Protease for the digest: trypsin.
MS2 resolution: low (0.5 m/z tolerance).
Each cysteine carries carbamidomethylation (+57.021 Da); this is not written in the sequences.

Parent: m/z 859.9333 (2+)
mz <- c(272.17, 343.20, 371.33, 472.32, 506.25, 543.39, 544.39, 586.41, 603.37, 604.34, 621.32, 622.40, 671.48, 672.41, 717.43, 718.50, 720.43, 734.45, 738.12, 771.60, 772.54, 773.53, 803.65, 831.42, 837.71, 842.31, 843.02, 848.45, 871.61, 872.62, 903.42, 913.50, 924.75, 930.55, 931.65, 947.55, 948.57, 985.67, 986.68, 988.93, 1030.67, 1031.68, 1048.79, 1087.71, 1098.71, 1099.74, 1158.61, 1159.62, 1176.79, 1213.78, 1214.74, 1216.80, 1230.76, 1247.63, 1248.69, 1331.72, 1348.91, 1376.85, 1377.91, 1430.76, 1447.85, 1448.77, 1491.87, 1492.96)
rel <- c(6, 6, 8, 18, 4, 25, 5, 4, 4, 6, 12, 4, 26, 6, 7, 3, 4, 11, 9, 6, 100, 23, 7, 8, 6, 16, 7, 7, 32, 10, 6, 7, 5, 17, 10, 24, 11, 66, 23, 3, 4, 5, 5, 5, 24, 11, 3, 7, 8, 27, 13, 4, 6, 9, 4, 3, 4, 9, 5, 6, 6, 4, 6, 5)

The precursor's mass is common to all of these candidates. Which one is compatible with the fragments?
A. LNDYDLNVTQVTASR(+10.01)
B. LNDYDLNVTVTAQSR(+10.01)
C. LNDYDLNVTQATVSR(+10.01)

Option C, LNDYDLNVTQATVSR(+10.01). b and y ions matched to peaks: 20 for A, 19 for B and 24 for C.

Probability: 99%
Interpreted peaks:
272.17  y2
343.20  b3
371.33  y3
472.32  y4
506.25  b4
543.39  y5
544.39  y5 M+1
603.37  b5-H2O
604.34  b5-NH3
621.32  b5
622.40  b5 M+1
671.48  y6
672.41  y6 M+1
717.43  b6-NH3
718.50  b6-NH3 M+1
734.45  b6
772.54  y7
773.53  y7 M+1
803.65  y14++
831.42  b7-NH3
848.45  b7
871.61  y8
872.62  y8 M+1
930.55  b8-NH3
931.65  b8-NH3 M+1
947.55  b8
948.57  b8 M+1
985.67  y9
986.68  y9 M+1
1030.67  b9-H2O
1031.68  b9-NH3
1098.71  y10
1099.74  y10 M+1
1158.61  b10-H2O
1159.62  b10-NH3
1176.79  b10
1213.78  y11
1214.74  y11 M+1
1230.76  b11-NH3
1247.63  b11
1248.69  b11 M+1
1331.72  b12-NH3
1376.85  y12
1377.91  y12 M+1
1430.76  b13-NH3
1447.85  b13
1448.77  b13 M+1
1491.87  y13
1492.96  y13 M+1